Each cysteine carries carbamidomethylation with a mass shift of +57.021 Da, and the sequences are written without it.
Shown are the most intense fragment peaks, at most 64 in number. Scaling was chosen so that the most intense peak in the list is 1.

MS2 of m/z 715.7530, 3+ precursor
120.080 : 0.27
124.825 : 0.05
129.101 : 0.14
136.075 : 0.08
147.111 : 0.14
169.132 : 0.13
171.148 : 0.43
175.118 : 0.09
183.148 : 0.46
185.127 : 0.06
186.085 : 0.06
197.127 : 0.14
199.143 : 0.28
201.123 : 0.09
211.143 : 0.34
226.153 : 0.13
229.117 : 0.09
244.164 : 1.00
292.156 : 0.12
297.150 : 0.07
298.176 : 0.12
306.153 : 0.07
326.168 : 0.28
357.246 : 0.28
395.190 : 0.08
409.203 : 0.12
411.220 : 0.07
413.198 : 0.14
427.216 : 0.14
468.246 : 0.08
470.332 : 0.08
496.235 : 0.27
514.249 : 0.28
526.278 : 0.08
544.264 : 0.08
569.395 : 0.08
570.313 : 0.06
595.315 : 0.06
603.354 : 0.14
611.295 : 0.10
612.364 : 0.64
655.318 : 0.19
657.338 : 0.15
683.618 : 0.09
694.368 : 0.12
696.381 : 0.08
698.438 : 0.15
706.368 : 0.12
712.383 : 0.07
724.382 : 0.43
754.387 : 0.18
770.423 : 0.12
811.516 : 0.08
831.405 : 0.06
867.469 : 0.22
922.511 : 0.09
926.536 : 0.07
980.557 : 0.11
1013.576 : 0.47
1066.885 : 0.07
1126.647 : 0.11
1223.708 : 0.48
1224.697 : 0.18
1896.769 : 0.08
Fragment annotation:
* 129.101 = y1-H2O
* 147.111 = y1
* 169.132 = VP-CO internal
* 171.148 = a2
* 183.148 = PI-CO internal
* 197.127 = VP internal
* 199.143 = b2
* 201.123 = LS internal
* 211.143 = PI internal
* 226.153 = y2-H2O
* 229.117 = VE internal
* 244.164 = y2
* 298.176 = SPI internal
* 326.168 = PVE internal
* 357.246 = y3
* 413.198 = PLSD internal
* 427.216 = PVET internal
* 470.332 = y4
* 514.249 = PVETS internal
* 569.395 = y5
* 603.354 = y11-H2O++
* 611.295 = PVETSP internal
* 612.364 = y11++
* 694.368 = b7-H2O
* 698.438 = y6
* 712.383 = b7
* 811.516 = y7
* 867.469 = y16-NH3++
* 922.511 = b9
* 926.536 = y8
* 1013.576 = y9
* 1126.647 = y10
* 1223.708 = y11
Suggested sequence: VVPVETSPIPLSDLEVIIPK
Reliability: 0.99
Not ruled out: none in contention
Modifications: none
Monoisotopic mass: 2144.2344 Da
Precursor error: +1.3 ppm
Order not shown by the fragments: P3-S7, P8-I9

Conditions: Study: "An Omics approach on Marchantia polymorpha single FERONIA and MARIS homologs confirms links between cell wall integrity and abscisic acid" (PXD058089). Sampled organism(s): Marchantia polymorpha. Experimental condition: run type: fraction series; material: thallus with rhizoids; pooled conditions: Tak-1, Tak-2, Mpfer-1, Mpmri-1; extract: strong cation exchange fractionation; fraction: SCX fraction 6. Proteins were subjected to digestion with trypsin. Fragment spectra were generated by HCD and measured on Q Exactive Plus.